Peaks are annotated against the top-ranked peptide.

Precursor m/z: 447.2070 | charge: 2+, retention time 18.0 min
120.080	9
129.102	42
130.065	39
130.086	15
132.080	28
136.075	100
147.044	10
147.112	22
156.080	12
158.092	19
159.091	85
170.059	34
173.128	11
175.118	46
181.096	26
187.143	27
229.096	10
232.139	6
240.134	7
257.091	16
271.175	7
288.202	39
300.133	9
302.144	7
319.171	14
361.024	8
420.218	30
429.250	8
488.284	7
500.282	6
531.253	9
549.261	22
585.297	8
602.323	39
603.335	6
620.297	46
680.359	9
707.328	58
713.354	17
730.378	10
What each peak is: 175.118 = y1+ +R, 232.139 = y2+ +G, 319.171 = y3+ +S, 420.218 = y4+ +T, 549.261 = y5+ +E, 620.297 = y6+ +A, 707.328 = y7+ +S, 158.092 = y1-NH3+, 302.144 = y3-NH3+, 531.253 = y5-H2O+, 159.091 = immonium W
Top candidate: WSAETSGR (confidence 0.99)
Precursor error: -5.0 ppm
Explained intensity: 37%
Bonds covered: 7 of 7
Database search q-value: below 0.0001
Observed mass: 892.399 Da
Residues the ladder does not order: none

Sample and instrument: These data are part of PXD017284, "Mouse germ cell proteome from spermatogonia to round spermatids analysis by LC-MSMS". Sample origin: Mus musculus. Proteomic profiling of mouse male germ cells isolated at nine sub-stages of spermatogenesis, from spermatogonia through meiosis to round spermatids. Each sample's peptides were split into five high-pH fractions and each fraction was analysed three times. Sample details: material: male germ cells; fraction: fraction 1. Proteins were proteolysed with trypsin. Measured on Q Exactive HF (HCD).